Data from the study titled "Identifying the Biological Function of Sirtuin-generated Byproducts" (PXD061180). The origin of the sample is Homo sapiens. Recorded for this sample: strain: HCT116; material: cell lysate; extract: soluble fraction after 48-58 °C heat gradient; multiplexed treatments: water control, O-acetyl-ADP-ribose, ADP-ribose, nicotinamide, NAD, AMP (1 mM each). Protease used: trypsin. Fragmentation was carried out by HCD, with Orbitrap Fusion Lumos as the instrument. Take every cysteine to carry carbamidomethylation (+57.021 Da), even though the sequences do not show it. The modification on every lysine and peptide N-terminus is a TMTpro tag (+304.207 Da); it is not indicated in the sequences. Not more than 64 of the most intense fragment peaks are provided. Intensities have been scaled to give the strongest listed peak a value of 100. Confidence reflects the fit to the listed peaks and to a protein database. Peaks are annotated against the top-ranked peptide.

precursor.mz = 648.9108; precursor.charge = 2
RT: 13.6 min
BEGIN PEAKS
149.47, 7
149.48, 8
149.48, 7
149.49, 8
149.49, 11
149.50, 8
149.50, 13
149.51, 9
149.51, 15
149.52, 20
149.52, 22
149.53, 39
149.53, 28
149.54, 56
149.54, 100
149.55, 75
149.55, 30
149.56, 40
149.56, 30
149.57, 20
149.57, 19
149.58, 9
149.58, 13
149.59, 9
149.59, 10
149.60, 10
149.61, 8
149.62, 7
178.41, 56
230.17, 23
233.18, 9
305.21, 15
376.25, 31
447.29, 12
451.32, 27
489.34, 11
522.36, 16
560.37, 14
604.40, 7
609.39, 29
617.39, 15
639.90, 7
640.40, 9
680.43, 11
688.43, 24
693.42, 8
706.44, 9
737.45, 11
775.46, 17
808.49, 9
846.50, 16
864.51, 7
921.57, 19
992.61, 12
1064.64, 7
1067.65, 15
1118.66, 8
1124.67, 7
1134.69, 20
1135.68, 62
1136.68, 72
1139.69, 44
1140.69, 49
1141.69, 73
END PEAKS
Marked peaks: {"cleaved tag": 305.21, "b1": 376.25, "b2": 447.29, "y1": 451.32, "y2": 522.36, "b3": 560.37, "y3": 609.39, "prec-H2O^2": 639.90, "prec-NH3^2": 640.40, "b4": 688.43, "y4": 737.45, "b5": 775.46, "b6": 846.50, "y6": 921.57}
Candidate: AALQSAK (0.99)
Chemical formula: C45[13C]14H103N11[15N]4O16 | Monoisotopic mass: 1295.8058 Da | Explained intensity: 18% | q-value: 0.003 | Species: Homo sapiens | Peptide ends: one end was not made by the enzyme | Order not fixed by the main ion series: none